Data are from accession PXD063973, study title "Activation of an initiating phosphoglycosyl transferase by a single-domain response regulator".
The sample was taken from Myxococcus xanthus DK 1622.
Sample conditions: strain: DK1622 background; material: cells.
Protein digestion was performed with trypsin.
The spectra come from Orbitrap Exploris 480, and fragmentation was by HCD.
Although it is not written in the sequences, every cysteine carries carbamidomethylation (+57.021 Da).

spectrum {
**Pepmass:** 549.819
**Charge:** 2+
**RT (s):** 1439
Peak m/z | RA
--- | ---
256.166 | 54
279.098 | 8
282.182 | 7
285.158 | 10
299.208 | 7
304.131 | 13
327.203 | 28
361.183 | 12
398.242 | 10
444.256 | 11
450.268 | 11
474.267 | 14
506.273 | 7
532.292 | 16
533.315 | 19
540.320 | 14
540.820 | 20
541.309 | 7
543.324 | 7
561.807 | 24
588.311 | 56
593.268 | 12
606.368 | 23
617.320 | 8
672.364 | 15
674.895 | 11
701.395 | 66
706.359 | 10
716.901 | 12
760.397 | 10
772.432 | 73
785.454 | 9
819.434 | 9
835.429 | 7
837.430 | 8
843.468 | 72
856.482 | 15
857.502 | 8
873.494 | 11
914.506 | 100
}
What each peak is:
361.183 y3
474.267 y4
588.311 y5
701.395 y6
772.432 y7
843.468 y8
914.506 y9
256.166 b3
327.203 b4
398.242 b5
299.208 a4
541.309 parent-NH3++
Top candidate: ALAAALNLEGR
Est. probability: 99%
Close rivals: n/a
Formula: C47H83N15O15; Matched intensity: 60%; Bond coverage: 7 of 10; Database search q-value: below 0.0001; Order not shown by the fragments: A1-L2, E9-R11